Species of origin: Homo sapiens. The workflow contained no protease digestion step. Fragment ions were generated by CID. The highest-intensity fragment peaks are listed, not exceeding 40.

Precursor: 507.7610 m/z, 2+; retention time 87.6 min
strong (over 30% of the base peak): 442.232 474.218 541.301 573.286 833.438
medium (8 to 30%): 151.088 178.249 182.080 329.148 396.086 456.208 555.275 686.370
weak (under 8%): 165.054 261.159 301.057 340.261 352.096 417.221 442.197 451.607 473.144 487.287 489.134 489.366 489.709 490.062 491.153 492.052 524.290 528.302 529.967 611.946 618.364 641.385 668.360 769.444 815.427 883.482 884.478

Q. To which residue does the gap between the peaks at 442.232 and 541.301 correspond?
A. Here the gap is 99.069, a match for valine (V) with its residue mass of 99.068.

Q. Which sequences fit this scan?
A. ASDSIVLFY
Est. probability: 0.99

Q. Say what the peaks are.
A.
mz,ion
541.301,y4
573.286,b6
442.232,y3
474.218,b5
833.438,b8
686.370,b7
329.148,y2
456.208,b5-18
182.080,y1
555.275,b6-18
815.427,b8-18
261.159,LF internal
668.360,b7-18

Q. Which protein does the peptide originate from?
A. Thioredoxin domain-containing protein 16 (TXNDC16, Q9P2K2), residues 407 to 415.

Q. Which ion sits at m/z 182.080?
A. For m/z 182.080, the assignment is y1: the last residue (Y), charge 1+.

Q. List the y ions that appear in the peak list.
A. y1, y2, y3 and y4.